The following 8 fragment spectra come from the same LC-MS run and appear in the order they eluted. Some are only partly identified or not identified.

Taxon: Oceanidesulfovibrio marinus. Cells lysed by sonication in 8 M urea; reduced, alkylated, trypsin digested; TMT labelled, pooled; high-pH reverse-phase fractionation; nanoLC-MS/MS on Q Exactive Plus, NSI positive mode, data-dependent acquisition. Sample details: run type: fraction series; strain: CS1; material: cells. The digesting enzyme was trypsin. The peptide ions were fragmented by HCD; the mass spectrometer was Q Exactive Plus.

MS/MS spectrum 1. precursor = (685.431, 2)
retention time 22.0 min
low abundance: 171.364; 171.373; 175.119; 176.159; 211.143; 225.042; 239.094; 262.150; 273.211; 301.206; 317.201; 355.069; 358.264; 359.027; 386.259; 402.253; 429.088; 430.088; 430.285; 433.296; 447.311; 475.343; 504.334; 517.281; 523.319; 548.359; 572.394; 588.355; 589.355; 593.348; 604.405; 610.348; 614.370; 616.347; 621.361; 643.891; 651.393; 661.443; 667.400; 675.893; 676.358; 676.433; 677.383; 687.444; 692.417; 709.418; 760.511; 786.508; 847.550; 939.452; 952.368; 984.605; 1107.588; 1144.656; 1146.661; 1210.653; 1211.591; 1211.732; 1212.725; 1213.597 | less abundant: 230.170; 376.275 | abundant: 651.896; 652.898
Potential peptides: {"[TMT6plex]-GVHSVLTAK[TMT6plex]": "90%"}
Theoretical neutral mass: 1368.8495 Da
Bond coverage: 7 of 8
Peptide ends: one end was not made by the enzyme
Annotation: 230.170 is whole tag | 376.275 is y1 | 386.259 is b2 | 661.443 is y4 | 447.311 is y2 | 523.319 is b3 | 358.264 is a2 | 548.359 is y3 | 984.605 is y7 | 847.550 is y6 | 430.285 is y2-NH3 | 709.418 is b5 | 610.348 is b4 | 760.511 is y5

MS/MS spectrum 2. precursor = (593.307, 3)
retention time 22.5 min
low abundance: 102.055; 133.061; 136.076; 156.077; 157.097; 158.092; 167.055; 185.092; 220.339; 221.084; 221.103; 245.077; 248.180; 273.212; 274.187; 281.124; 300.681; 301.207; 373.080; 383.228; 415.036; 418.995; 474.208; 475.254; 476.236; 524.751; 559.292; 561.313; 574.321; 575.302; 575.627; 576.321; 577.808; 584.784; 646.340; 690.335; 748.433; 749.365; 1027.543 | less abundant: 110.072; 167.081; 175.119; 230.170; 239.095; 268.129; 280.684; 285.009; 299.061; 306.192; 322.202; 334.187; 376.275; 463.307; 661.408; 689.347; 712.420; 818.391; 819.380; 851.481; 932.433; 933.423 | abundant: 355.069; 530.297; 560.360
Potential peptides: {"[TMT6plex]-MNVDEN[Deamidated]PSTPSK[TMT6plex]": "75%", "[TMT6plex]-MN[Deamidated]VDENPSTPSK[TMT6plex]": "15%"}
The doubt is over which residue is modified.
Annotation (first sequence): 560.360 is y3 | 280.684 is y3++ | 230.170 is whole tag | 933.423 is b6 | 376.275 is y1 | 463.307 is y2 | 661.408 is y4 | 818.391 is b5 | 322.202 is y4-H2O++ | 689.347 is b4 | 574.321 is b3 | 748.433 is y5 | 102.055 is Imm-E | 475.254 is b2

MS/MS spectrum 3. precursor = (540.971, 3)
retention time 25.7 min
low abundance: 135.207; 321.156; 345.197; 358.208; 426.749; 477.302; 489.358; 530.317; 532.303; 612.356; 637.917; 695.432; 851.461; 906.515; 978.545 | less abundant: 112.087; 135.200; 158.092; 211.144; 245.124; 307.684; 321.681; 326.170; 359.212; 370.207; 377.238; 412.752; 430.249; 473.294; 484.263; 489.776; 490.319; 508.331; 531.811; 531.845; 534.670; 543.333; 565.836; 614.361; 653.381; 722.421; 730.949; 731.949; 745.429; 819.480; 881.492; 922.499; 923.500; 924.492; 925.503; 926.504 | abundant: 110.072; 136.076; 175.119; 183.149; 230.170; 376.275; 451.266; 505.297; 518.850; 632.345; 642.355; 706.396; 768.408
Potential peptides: {"[TMT6plex]-FQHPLDYNK[TMT6plex] picked at isotope +1": "99%"}
Theoretical neutral mass: 1618.8873 Da
Bond coverage: 8 of 8
Annotation: 230.170 is whole tag | 642.355 is b3 | 505.297 is b2 | 136.076 is Imm-Y | 768.408 is y4 | 376.275 is y1 | 110.072 is Imm-H | 321.681 is b3++ | 653.381 is y3 | 614.361 is a3 | 490.319 is y2 | 326.170 is internal-PLD | 484.263 is b6++ | 489.776 is y6++ | 473.294 is y2-NH3 | 377.238 is b1 | 881.492 is y5 | 370.207 is b4++ | 426.749 is b5++ | 477.302 is a2 | 978.545 is y6

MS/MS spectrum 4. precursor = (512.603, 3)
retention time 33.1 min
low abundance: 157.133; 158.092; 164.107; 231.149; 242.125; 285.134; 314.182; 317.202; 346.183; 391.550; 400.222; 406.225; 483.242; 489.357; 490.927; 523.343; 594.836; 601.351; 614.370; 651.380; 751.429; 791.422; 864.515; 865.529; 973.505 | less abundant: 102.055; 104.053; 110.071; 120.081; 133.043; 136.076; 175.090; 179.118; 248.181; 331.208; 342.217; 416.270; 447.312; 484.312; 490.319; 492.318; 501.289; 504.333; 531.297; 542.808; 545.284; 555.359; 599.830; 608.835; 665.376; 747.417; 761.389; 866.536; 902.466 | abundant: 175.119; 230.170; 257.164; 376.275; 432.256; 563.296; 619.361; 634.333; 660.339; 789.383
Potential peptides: {"[TMT6plex]-SVDEELAMTGVR": "99%"}
Theoretical neutral mass: 1534.7864 Da
Bond coverage: 10 of 11
Peptide ends: one end was not made by the enzyme
Annotation: 789.383 is b5 | 634.333 is y6 | 563.296 is y5 | 230.170 is whole tag | 660.339 is b4 | 432.256 is y4 | 175.119 is y1 | 531.297 is b3 | 102.055 is Imm-E | 331.208 is y3 | 747.417 is y7 | 545.284 is y5-H2O | 104.053 is Imm-M | 761.389 is a5 | 416.270 is b2 | 902.466 is b6 | 973.505 is b7 | 158.092 is y1-NH3 | 317.202 is b1 | 314.182 is y3-NH3

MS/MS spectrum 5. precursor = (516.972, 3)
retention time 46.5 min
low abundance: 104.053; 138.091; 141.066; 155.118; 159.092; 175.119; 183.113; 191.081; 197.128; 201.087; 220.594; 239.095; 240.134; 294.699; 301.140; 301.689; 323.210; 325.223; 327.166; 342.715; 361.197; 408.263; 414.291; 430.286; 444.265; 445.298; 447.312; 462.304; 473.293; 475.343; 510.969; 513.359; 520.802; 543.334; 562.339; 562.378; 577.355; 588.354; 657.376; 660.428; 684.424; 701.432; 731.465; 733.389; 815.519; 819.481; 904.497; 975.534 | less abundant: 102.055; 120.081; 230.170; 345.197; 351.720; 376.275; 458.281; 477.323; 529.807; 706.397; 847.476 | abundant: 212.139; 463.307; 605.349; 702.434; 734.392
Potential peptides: {"[TMT6plex]-DLFEIGT[Dehydrated]VSK[TMT6plex]": "90%"}
Theoretical neutral mass: 1547.8965 Da
Bond coverage: 9 of 9
Annotation: 463.307 is y2 | 734.392 is b4 | 702.434 is y5 | 605.349 is b3 | 120.081 is Imm-F | 458.281 is b2 | 376.275 is y1 | 351.720 is y5++ | 102.055 is Imm-E | 230.170 is whole tag | 847.476 is b5 | 345.197 is b1 | 706.397 is a4 | 155.118 is internal-T[Dehydrated]V-CO | 815.519 is y6 | 323.210 is y4++ | 240.134 is internal-GT[Dehydrated]V | 577.355 is a3 | 430.286 is a2 | 342.715 is y5-H2O++ | 904.497 is b6 | 819.481 is a5 | 445.298 is y2-H2O | 183.113 is internal-T[Dehydrated]V | 562.378 is y3 | 408.263 is y6++ | 684.424 is y5-H2O | 510.969 is p-H2O+++ | 141.066 is internal-GT[Dehydrated] | 327.166 is internal-GT[Dehydrated]VS

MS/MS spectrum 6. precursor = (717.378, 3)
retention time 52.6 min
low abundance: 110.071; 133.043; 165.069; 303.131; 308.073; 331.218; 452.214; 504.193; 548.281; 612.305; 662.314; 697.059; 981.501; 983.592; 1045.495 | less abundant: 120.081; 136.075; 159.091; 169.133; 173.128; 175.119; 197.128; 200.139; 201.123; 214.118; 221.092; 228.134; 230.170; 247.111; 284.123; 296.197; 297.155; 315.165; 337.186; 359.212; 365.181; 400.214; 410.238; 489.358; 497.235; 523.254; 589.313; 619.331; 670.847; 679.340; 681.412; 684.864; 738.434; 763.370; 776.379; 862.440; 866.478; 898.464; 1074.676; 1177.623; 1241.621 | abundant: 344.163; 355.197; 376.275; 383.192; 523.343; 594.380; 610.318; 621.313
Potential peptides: {"[TMT6plex]-ELM[Oxidation]PTLENIVSQPFER picked at isotope +2": "25%", "[TMT6plex]-ELM[Oxidation]PTLEN[Deamidated]IVSQPFER picked at isotope +1": "15%", "something unlisted": "60%"}
A deamidated peptide is hard to tell from a heavier isotope of the unmodified one.
Annotation (first sequence): 230.170 is whole tag | 359.212 is b1 | 120.081 is Imm-F | 619.331 is b3 | 862.440 is y7 | 763.370 is y6 | 175.119 is y1 | 548.281 is y4 | 331.218 is a1

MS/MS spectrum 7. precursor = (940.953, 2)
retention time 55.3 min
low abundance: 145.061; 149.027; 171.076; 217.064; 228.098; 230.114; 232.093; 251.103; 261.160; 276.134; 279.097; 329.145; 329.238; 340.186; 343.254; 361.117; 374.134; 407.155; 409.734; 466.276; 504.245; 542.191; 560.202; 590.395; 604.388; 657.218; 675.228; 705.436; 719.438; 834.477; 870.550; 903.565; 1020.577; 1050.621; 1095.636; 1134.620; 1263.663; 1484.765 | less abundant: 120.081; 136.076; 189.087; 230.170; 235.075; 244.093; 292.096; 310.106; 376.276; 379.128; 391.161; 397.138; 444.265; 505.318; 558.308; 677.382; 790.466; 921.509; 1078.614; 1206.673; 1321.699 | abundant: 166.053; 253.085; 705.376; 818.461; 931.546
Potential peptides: {"[TMT6plex]-VDNFILFQDYSGSM[Oxidation]": "99%"}
Theoretical neutral mass: 1879.8865 Da
Bond coverage: 13 of 13
Peptide ends: one end was not made by the enzyme
Annotation: 166.053 is y1 | 818.461 is b5 | 931.546 is b6 | 253.085 is y2 | 705.376 is b4 | 397.138 is y4 | 310.106 is y3 | 292.096 is y3-H2O | 1078.614 is b7 | 120.081 is Imm-F | 1321.699 is b9 | 379.128 is y4-H2O | 235.075 is y2-H2O | 136.076 is Imm-Y | 391.161 is internal-FQD | 444.265 is b2 | 244.093 is internal-QD | 230.170 is whole tag | 558.308 is b3 | 189.087 is y2-CH4SO | 1206.673 is b8 | 677.382 is a4 | 790.466 is a5 | 276.134 is internal-FQ | 560.202 is y5 | 329.238 is b1 | 504.245 is internal-LFQD | 1484.765 is b10 | 251.103 is internal-YS | 542.191 is y5-H2O | 261.160 is internal-FI | 1050.621 is a7 | 657.218 is y6-H2O | 279.097 is internal-DY | 145.061 is internal-SG | 407.155 is internal-QDY | 675.228 is y6 | 232.093 is internal-SGS

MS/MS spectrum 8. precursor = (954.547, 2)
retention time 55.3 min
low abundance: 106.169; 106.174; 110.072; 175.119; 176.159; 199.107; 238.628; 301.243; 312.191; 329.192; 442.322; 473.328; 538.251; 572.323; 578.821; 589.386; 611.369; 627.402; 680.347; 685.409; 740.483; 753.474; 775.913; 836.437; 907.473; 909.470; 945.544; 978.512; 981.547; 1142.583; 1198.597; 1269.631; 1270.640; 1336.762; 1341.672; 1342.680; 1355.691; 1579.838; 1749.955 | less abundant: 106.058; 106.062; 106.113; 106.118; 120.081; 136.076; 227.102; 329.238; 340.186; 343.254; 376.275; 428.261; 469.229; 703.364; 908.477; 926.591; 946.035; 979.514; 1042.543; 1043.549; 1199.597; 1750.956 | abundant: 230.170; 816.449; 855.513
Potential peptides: {"[TMT6plex]-VNELLEQIENVK[TMT6plex] and a sodium ion in place of a proton (+21.982 Da), position not fixed by the fragments": "40%", "something unlisted": "60%"}
Annotation: 230.170 is whole tag | 946.035 is p-NH3++ | 376.275 is y1 | 329.238 is b1 | 572.323 is b3 | 945.544 is p-H2O++ | 589.386 is y3 | 301.243 is a1 | 1579.838 is y11 | 685.409 is b4 | 1336.762 is y9